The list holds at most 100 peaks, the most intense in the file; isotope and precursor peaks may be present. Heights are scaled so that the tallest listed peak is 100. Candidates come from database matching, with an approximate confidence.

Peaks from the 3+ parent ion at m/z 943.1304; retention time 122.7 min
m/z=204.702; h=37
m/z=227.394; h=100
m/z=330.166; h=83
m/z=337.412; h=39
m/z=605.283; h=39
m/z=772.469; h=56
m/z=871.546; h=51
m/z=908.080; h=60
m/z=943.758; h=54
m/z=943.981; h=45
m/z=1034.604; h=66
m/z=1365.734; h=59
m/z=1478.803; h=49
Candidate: ITDIGEEDGQQYLAMEYVAGLDLKR, probability 0.90
Chemical formula: C123H195N31O43S | Intensity explained: 49% | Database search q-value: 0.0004 | Protein: Serine/threonine-protein kinase StkP (stkP, Q04J43) | Taxon: Streptococcus pneumoniae | Neutral mass: 2826.369 Da | Residues whose order the peaks leave open: I1-D3, I4-Y12, A14-E16, A19-R25
Peak identities:
y7 772.47
y8 871.55
y9 1034.60
y12 1365.73
y13 1478.80
b3 330.17

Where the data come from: Species sampled: Streptococcus pneumoniae D39. The study examines how the conserved streptococcal S protein (Ess) coordinates cell wall repair and modification in Streptococcus pneumoniae. Proteins interacting with the S protein were identified by GFP-Trap pull-down of a GFP-Ess fusion strain compared with a strain expressing GFP alone as a negative control, followed by LC-MS/MS. Conditions of this sample: strain: D39; material: cell lysate; medium: C+Y medium; time: exponential phase (OD600 0.2); extract: GFP-Trap pull-down. Proteins were cut into peptides with trypsin. Recorded on Orbitrap Exploris 480.